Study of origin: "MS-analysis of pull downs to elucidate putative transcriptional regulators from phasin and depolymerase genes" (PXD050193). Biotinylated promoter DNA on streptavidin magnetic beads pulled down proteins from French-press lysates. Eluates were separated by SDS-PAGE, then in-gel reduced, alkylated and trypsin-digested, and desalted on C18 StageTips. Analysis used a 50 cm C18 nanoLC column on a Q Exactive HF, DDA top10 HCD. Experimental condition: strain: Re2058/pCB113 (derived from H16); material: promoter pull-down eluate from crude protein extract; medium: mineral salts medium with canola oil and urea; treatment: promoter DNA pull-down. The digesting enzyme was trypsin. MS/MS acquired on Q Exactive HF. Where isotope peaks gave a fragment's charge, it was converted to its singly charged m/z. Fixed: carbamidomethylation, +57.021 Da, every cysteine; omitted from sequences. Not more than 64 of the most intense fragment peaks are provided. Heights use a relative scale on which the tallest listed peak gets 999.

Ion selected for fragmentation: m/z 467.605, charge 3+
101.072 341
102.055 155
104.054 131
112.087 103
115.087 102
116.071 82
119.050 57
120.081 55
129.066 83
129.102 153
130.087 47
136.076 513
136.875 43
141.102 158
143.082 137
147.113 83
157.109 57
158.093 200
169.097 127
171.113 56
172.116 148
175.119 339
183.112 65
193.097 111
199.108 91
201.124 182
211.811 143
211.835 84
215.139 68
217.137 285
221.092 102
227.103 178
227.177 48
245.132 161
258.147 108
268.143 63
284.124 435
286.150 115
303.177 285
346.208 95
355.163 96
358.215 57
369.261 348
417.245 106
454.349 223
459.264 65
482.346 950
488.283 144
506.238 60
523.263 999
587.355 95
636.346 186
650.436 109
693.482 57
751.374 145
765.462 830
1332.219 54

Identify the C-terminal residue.
Arginine, written R.

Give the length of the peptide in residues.
Length: 13 residues.

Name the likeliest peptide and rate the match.
RLVIPADLGYGAR
Estimated probability: 99%

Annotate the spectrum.
175.12 is y1, 303.18 is y3, 523.26 is y5, 636.35 is y6, 751.37 is y7, 369.26 is b3, 482.35 is b4, 650.44 is b6, 765.46 is b7, 157.11 is y1-18, 158.09 is y1-17, 286.15 is y3-17, 506.24 is y5-17, 454.35 is a4, 101.07 is int GA-28, 129.07 is int GA, 141.10 is int PA-28, 169.10 is int PA, 171.11 is int LG, 193.10 is int GY-28, 221.09 is int GY, 284.12 is int PAD, 112.09 is immonium R-17, 136.08 is immonium Y

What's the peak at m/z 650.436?
m/z 650.436 = b6; the first 6 residues (RLVIPA), charge 1+.

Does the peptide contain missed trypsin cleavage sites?
1 in total, after R1.